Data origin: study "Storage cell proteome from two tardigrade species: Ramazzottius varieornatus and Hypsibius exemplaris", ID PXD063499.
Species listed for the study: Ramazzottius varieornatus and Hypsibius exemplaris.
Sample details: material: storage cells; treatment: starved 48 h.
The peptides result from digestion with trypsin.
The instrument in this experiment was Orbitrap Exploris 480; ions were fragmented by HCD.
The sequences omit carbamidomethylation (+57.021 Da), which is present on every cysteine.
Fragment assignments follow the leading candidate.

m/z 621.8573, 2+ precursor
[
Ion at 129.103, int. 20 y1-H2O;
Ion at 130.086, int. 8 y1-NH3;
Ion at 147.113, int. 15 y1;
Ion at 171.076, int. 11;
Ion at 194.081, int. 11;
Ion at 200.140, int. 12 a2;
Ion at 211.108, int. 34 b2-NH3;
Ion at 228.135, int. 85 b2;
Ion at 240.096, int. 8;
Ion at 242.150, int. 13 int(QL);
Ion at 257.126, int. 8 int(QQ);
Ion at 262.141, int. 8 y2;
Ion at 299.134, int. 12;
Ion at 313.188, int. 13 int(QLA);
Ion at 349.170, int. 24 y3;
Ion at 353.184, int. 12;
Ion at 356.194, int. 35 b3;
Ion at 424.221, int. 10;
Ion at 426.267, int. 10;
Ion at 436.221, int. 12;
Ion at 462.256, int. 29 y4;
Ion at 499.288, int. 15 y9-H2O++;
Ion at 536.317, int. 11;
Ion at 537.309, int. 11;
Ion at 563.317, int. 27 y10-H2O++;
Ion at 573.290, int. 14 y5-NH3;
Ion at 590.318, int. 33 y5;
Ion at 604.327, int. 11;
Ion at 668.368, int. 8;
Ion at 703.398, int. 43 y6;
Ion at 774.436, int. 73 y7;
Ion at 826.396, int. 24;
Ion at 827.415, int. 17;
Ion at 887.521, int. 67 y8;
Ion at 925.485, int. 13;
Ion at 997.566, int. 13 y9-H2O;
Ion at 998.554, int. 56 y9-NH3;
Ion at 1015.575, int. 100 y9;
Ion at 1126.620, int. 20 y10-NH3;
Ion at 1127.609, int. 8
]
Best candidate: VQQLALQLSDK, probability 99%
Mods: none; Chemical formula: C54H95N15O18; Calculated monoisotopic mass: 1241.6980 Da; Mass error: +1.7 ppm; Bond coverage: 9 of 10; Protein: Eukaryotic translation initiation factor 3 subunit C (RvY_03405, A0A1D1UXC4); Location: 816-826; Protein's organism: Ramazzottius varieornatus; Precursor neutral mass: 1241.700 Da